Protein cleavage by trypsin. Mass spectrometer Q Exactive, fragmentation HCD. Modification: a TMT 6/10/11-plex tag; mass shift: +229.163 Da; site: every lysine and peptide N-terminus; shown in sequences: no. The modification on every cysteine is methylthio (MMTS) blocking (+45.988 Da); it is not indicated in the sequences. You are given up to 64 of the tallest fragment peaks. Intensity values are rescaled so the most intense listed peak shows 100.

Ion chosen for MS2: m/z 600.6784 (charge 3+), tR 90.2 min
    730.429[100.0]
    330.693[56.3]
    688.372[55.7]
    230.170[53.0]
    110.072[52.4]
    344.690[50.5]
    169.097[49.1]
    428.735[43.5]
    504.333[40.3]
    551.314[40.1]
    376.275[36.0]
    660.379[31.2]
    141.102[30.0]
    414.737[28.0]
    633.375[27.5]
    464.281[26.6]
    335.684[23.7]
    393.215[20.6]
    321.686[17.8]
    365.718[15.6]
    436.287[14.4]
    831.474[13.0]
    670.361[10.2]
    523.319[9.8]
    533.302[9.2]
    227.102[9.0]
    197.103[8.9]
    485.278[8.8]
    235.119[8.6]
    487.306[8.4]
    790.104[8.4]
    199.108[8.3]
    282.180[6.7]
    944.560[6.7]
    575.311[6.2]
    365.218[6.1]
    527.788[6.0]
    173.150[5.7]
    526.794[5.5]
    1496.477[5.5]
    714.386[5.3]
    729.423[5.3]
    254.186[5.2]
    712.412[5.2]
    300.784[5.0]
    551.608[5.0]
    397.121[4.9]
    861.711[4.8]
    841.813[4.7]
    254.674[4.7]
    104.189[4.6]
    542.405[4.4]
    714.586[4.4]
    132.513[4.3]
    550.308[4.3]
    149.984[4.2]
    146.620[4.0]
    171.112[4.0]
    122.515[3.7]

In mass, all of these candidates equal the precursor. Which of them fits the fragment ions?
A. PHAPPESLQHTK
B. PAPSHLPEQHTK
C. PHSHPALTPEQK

PHSHPALTPEQK (C). b and y ions matched: 4 for A, 1 for B and 14 for C.

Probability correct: 99%
Labelled peaks: 110.07 H immonium; 141.10 PA-28 internal; 169.10 PA internal; 171.11 TP-28 internal; 199.11 TP internal; 227.10 PE internal; 230.17 intact tag; 235.12 HP internal; 282.18 PAL internal; 335.68 b4-18^2; 344.69 b4^2; 365.72 y4^2; 376.28 y1; 393.22 b5^2; 428.74 b6^2; 436.29 a2; 464.28 b2; 485.28 b7^2; 487.31 y2-17; 504.33 y2; 523.32 a3; 526.79 b8-18^2; 533.30 b3-18; 551.31 b3; 633.38 y3; 660.38 a4; 670.36 b4-18; 688.37 b4; 712.41 y4-18; 730.43 y4; 831.47 y5; 944.56 y6